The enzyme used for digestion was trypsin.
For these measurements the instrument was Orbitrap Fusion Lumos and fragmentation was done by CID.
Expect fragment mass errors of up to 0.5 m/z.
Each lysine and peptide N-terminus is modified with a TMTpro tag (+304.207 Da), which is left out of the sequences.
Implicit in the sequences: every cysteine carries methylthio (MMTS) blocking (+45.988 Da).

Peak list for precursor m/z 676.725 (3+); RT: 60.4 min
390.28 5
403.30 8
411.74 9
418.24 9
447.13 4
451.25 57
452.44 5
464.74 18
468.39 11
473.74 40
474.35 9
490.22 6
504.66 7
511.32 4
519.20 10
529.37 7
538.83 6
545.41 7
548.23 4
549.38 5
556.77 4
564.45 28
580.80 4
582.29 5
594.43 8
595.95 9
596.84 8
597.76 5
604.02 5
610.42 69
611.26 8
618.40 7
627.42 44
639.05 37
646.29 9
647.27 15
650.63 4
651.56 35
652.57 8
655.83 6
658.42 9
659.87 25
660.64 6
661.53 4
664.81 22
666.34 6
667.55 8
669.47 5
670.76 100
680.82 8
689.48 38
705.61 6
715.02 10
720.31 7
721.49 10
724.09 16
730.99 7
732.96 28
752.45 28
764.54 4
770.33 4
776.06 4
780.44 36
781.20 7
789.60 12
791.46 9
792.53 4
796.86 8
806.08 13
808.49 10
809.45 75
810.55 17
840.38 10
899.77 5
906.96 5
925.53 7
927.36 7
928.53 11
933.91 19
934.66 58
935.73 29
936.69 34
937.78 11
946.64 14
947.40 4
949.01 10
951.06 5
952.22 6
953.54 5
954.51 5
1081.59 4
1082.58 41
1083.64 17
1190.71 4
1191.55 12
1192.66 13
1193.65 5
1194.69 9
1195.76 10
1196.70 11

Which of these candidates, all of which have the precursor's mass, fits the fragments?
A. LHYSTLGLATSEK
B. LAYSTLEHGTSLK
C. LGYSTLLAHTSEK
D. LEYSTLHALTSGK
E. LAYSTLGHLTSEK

The answer is B, LAYSTLEHGTSLK.

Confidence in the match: 0.99
Peaks accounted for:
y1: 451.25
y2: 564.45
y3: 651.56
y4: 752.45
y5: 809.45
y6: 946.64
y6^2: 473.74
y12^2: 806.08
b1: 418.24
b5: 840.38
b6: 953.54
b7: 1082.58
b8^2: 610.42
b9^2: 639.05
b10^2: 689.48
b11^2: 732.96
b12^2: 789.60
y5-18: 791.46
y6-18: 928.53
b4-18: 721.49
b6-18^2: 468.39
b11-18^2: 724.09
b12-18^2: 780.44
a1: 390.28
precursor-18^3: 670.76
y1 isotope: 452.44
y3 isotope: 652.57
y5 isotope: 810.55
b7 isotope: 1083.64